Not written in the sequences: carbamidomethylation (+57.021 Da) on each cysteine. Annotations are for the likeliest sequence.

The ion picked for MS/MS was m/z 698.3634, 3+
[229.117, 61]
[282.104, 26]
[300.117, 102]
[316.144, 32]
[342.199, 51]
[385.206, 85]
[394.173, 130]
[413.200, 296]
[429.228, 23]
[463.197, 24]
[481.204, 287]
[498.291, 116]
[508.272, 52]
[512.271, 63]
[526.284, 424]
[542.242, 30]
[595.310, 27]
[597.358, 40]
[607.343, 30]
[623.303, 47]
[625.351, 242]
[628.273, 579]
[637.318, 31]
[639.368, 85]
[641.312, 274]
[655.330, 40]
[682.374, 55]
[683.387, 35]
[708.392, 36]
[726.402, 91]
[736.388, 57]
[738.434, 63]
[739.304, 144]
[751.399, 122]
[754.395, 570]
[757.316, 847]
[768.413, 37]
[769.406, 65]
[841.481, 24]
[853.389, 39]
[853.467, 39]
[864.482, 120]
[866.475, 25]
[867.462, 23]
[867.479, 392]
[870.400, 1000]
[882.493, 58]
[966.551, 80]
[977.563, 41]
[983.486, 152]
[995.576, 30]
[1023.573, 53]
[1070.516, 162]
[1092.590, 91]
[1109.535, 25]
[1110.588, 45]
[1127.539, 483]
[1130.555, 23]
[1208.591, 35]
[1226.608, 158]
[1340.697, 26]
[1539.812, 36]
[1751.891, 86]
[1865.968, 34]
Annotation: {"y3 +CSK": 394.173, "y4 +S": 481.204, "y5 +F": 628.273, "y6 +E": 757.316, "y7 +I": 870.400, "y8 +I": 983.486, "y9 +S": 1070.516, "y10 +G": 1127.539, "y11 +V": 1226.608, "y16": 1751.891, "b2 +VE": 229.117, "b3 +I": 342.199, "b5 +PS": 526.284, "b6 +D": 641.312, "b7 +L": 754.395, "b8 +L": 867.479, "b9 +V": 966.551, "b10 +G": 1023.573, "b11 +S": 1110.588, "y4-H2O": 463.197, "y6-H2O": 739.304, "y10-H2O": 1109.535, "y11-H2O": 1208.591, "b5-H2O": 508.272, "b6-H2O": 623.303, "b7-H2O": 736.388, "b11-H2O": 1092.590, "a5": 498.291, "a7": 726.402, "a10": 995.576, "int(PSD)": 300.117, "int(IPSD)": 413.200, "int(PSDLLV)": 625.351}
Top candidate: VEIPSDLLVGSIIEFSCSK
Posterior probability: 99%
Modifications: only the fixed ones
Elemental formula: C93H153N21O31S
Precursor error: -3.7 ppm
Explained intensity: 84%
Bonds covered: 14 of 18
Neutral mass: 2092.068 Da
Stretches of unproven order: V1-E2, P4-S5, C17-K19

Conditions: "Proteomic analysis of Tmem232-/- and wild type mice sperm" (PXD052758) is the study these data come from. Organism: Mus musculus. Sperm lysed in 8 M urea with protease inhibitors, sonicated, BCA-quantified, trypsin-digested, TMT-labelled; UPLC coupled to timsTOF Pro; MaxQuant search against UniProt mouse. Sample details: material: sperm from caudal epididymis; time: 8 weeks old; multiplexed genotypes: Tmem232 knockout and wild type. Proteins were digested with trypsin. The experiment used timsTOF Pro as its mass spectrometer. Processing: isotope clusters collapsed and converted to charge 1; other peaks left as measured.